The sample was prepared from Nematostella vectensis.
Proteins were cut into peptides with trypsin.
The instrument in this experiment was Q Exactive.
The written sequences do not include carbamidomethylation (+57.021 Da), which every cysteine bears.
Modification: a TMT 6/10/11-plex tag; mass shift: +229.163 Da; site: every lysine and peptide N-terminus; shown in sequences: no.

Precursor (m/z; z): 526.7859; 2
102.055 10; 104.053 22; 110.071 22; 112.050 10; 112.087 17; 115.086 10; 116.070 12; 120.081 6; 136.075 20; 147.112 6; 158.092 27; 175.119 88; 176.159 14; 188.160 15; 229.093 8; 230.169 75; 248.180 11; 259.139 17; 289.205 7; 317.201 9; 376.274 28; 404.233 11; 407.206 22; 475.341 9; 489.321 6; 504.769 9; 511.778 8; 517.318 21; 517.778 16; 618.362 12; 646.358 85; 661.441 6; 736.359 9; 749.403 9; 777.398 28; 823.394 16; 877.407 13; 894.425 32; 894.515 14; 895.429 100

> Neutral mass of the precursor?
1051.557 Da [(m/z − 1.00728) × 2].

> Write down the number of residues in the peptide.
7 residues.

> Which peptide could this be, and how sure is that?
SSLEMTR - 0.99

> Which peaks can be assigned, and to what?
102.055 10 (E immonium); 104.053 22 (M immonium); 110.071 22 (unknown); 112.050 10 (unknown); 112.087 17 (R-NH3 immonium); 115.086 10 (unknown); 116.070 12 (unknown); 120.081 6 (unknown); 136.075 20 (unknown); 147.112 6 (unknown); 158.092 27 (y(1)-NH3); 175.119 88 (y(1)); 176.159 14 (unknown); 188.160 15 (unknown); 229.093 8 (unknown); 230.169 75 (cleaved tag); 248.180 11 (unknown); 259.139 17 (y(2)-NH3); 289.205 7 (a(1)); 317.201 9 (b(1)); 376.274 28 (unknown); 404.233 11 (b(2)); 407.206 22 (y(3)); 475.341 9 (unknown); 489.321 6 (a(3)); 504.769 9 (unknown); 511.778 8 (unknown); 517.318 21 (b(3)); 517.778 16 (parent-H2O++); 618.362 12 (a(4)); 646.358 85 (b(4)); 661.441 6 (unknown); 736.359 9 (y(6)); 749.403 9 (a(5)); 777.398 28 (b(5)); 823.394 16 (unknown); 877.407 13 (unknown); 894.425 32 (unknown); 894.515 14 (unknown); 895.429 100 (unknown)

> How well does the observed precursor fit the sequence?
Calculation gives m/z 526.7840, hence an error of +3.6 ppm.